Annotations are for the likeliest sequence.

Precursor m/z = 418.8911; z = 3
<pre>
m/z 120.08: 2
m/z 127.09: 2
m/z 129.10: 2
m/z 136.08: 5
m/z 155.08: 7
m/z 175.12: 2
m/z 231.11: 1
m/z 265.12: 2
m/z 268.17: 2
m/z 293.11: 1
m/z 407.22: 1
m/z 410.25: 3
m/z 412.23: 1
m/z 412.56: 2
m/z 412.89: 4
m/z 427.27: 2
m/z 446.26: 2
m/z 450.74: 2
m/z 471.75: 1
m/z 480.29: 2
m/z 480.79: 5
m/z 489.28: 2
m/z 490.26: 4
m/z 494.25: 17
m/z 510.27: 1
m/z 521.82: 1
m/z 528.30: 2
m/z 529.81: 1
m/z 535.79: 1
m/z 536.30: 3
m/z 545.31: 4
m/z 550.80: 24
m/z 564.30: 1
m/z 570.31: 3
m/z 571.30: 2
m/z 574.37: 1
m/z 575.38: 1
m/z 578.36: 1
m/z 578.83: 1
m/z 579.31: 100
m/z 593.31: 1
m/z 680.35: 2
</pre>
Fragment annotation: 175.12: y1 +R; 510.27: y4 +STF; 407.22: y6(2+) +FR; 450.74: y7(2+) +S; 494.25: y8(2+) +S; 550.80: y9(2+) +L; 579.31: y10(2+) +G; 155.08: b2 +PG; 268.17: b3 +L; 570.31: y10-H2O(2+); 127.09: a2; 412.89: p-H2O(3+); 120.08: Imm-F
First choice: PGLSSFRSTFR
Estimated probability: 99%
Next best: -
Modified residues: none
Molecular formula: C56H87N17O16
Calculated monoisotopic mass: 1253.6517 Da
Precursor error: -0.2 ppm
Backbone bonds with an ion: 7 of 10
Neutral mass: 1253.651 Da
Order not shown by the fragments: F6-R7, S8-F10

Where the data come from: Fragmentation: HCD. No biological sample was used; the peptides were synthesised.